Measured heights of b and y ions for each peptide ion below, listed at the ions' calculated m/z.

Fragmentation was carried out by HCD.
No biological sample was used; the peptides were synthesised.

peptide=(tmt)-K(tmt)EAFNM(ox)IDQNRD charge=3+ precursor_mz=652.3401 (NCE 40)
mz 134.045 intens 3.0 (y1)
mz 290.146 intens 8.0 (y2)
mz 294.218 intens 11.0 (b1++)
mz 358.739 intens 62.0 (b2++)
mz 394.258 intens 40.0 (b3++)
mz 404.189 intens 7.0 (y3)
mz 467.792 intens 30.0 (b4++)
mz 524.813 intens 100.0 (b5++)
mz 532.247 intens 83.0 (y4)
mz 598.331 intens 17.0 (b6++)
mz 647.274 intens 21.0 (y5)
mz 712.386 intens 8.0 (b8++)
mz 716.471 intens 5.0 (b2)
mz 760.358 intens 15.0 (y6)
mz 787.508 intens 5.0 (b3)
mz 1048.619 intens 6.0 (b5)

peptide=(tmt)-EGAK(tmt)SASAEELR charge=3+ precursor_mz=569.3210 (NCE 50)
mz 175.119 intens 100.0 (y1)
mz 288.203 intens 72.0 (y2)
mz 359.213 intens 23.0 (b1)
mz 416.234 intens 16.0 (b2)
mz 417.246 intens 15.0 (y3)
mz 422.768 intens 9.0 (b4++)
mz 466.284 intens 7.0 (b5++)
mz 487.271 intens 15.0 (b3)
mz 501.803 intens 11.0 (b6++)
mz 545.319 intens 24.0 (b7++)
mz 580.837 intens 11.0 (b8++)
mz 617.325 intens 6.0 (y5)
mz 645.359 intens 5.0 (b9++)
mz 645.864 intens 5.0 (y10++)
mz 674.375 intens 2.0 (y11++)
mz 704.357 intens 6.0 (y6)
mz 775.394 intens 7.0 (y7)
mz 862.427 intens 8.0 (y8)

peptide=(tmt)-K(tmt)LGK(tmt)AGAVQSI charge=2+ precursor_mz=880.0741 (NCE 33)
mz 347.193 intens 4.0 (y3)
mz 587.428 intens 20.0 (b1)
mz 593.418 intens 15.0 (b5++)
mz 621.929 intens 13.0 (b6++)
mz 657.447 intens 53.0 (b7++)
mz 700.512 intens 7.0 (b2)
mz 706.981 intens 68.0 (b8++)
mz 757.534 intens 7.0 (b3)
mz 771.011 intens 100.0 (b9++)
mz 814.527 intens 46.0 (b10++)
mz 1002.615 intens 1.0 (y8)
mz 1059.636 intens 10.0 (y9)
mz 1114.792 intens 2.0 (b4)
mz 1172.720 intens 10.0 (y10)
mz 1185.829 intens 1.0 (b5)
mz 1313.887 intens 4.0 (b7)
mz 1412.956 intens 3.0 (b8)

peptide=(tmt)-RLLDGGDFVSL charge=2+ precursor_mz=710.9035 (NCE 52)
mz 132.102 intens 50.0 (y1)
mz 219.134 intens 30.0 (y2)
mz 386.271 intens 48.0 (b1)
mz 392.748 intens 10.0 (b5++)
mz 421.258 intens 16.0 (b6++)
mz 478.772 intens 100.0 (b7++)
mz 499.355 intens 11.0 (b2)
mz 552.306 intens 3.0 (b8++)
mz 612.439 intens 14.0 (b3)
mz 727.466 intens 57.0 (b4)
mz 784.488 intens 3.0 (b5)
mz 841.509 intens 13.0 (b6)
mz 956.536 intens 48.0 (b7)

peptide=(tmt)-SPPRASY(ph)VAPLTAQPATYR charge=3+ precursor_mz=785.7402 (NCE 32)
mz 175.119 intens 19.0 (y1)
mz 317.202 intens 28.0 (b1)
mz 334.208 intens 25.0 (b4++)
mz 338.182 intens 5.0 (y2)
mz 369.727 intens 15.0 (b5++)
mz 413.243 intens 7.0 (b6++)
mz 439.230 intens 5.0 (y3)
mz 534.758 intens 16.0 (b7++)
mz 559.304 intens 23.0 (y10++)
mz 584.292 intens 34.0 (b8++)
mz 607.320 intens 41.0 (y5)
mz 619.810 intens 100.0 (b9++)
mz 668.337 intens 9.0 (b10++)
mz 724.879 intens 24.0 (b11++)
mz 735.378 intens 17.0 (y6)
mz 775.402 intens 14.0 (b12++)
mz 806.416 intens 20.0 (y7)
mz 810.921 intens 11.0 (b13++)
mz 874.950 intens 31.0 (b14++)
mz 907.463 intens 26.0 (y8)
mz 971.483 intens 6.0 (y17++)
mz 1020.009 intens 23.0 (y18++)
mz 1091.051 intens 6.0 (b18++)
mz 1117.600 intens 47.0 (y10)
mz 1167.576 intens 5.0 (b8)
mz 1188.637 intens 12.0 (y11)
mz 1238.613 intens 16.0 (b9)
mz 1617.767 intens 5.0 (y14)

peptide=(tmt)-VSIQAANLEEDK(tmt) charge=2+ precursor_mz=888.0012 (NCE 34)
mz 329.239 intens 60.0 (b1)
mz 376.276 intens 100.0 (y1)
mz 416.271 intens 51.0 (b2)
mz 491.303 intens 19.0 (y2)
mz 529.355 intens 25.0 (b3)
mz 620.345 intens 14.0 (y3)
mz 657.413 intens 29.0 (b4)
mz 728.450 intens 16.0 (b5)
mz 749.388 intens 10.0 (y4)
mz 799.488 intens 11.0 (b6)
mz 862.472 intens 7.0 (y5)
mz 913.530 intens 9.0 (b7)
mz 976.515 intens 8.0 (y6)
mz 1026.615 intens 4.0 (b8)
mz 1047.552 intens 9.0 (y7)
mz 1118.589 intens 8.0 (y8)
mz 1155.657 intens 4.0 (b9)
mz 1246.648 intens 5.0 (y9)
mz 1284.700 intens 2.0 (b10)
mz 1359.732 intens 1.0 (y10)
mz 1399.727 intens 4.0 (b11)
mz 1446.764 intens 4.0 (y11)